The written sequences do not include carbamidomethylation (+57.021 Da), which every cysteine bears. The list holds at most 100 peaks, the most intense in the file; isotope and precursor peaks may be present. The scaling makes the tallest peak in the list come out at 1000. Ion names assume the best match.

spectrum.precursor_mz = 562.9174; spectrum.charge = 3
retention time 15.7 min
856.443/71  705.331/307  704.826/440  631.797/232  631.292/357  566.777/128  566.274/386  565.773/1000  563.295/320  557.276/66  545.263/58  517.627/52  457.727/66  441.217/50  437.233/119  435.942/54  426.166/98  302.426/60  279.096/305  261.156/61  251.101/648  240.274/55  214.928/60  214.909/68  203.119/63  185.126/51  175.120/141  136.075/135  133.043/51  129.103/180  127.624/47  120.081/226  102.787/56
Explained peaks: y_1 (175.120), y_8^2 (437.233), y_10^2 (565.773), y_11^2 (631.292), y_12^2 (704.826), b_2 (279.096), b_3 (426.166), a_2 (251.101), Imm-F (120.081), Imm-C(cam) (133.043), Imm-Y (136.075), y_10^2 M+1 (566.274), y_10^2 M+2 (566.777), y_11^2 M+1 (631.797), y_12^2 M+1 (705.331)
Assignment: DYFMPCPGRGHGHR
Conf.: 0.90
Modifications: only the fixed ones | Elemental formula: C72H103N25O19S2 | Measured neutral mass: 1685.730 Da

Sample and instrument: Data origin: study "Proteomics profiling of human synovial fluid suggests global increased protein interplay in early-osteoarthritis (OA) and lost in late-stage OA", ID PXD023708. The sample analysed here came from Homo sapiens. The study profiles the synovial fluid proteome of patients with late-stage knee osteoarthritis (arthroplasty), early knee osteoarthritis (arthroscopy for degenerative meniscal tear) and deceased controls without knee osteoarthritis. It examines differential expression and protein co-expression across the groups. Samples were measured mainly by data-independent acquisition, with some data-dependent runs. The sample: material: synovial fluid; clinical group: knee osteoarthritis. The digest was prepared with trypsin. MS instrument: Q Exactive HF-X | fragmentation: HCD.